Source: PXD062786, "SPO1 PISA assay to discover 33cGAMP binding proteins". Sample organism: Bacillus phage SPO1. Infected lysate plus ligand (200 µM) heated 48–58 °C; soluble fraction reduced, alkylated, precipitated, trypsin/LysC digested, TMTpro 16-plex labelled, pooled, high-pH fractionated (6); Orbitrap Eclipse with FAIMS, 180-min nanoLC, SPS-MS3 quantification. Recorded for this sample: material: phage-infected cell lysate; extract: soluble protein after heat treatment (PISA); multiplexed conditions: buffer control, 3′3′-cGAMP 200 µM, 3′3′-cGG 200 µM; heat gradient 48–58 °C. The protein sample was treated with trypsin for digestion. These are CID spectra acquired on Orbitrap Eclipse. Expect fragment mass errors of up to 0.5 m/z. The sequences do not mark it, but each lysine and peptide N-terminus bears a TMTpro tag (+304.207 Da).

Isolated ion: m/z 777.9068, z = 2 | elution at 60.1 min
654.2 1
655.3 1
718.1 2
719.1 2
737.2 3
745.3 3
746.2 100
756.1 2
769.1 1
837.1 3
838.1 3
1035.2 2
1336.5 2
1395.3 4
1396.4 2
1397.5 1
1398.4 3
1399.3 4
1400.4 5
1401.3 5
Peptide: TNTTDM[Oxidation]VSIPR (0.60)
Matched peaks: b(5)+ = 837.1, y(9)+ = 1035.2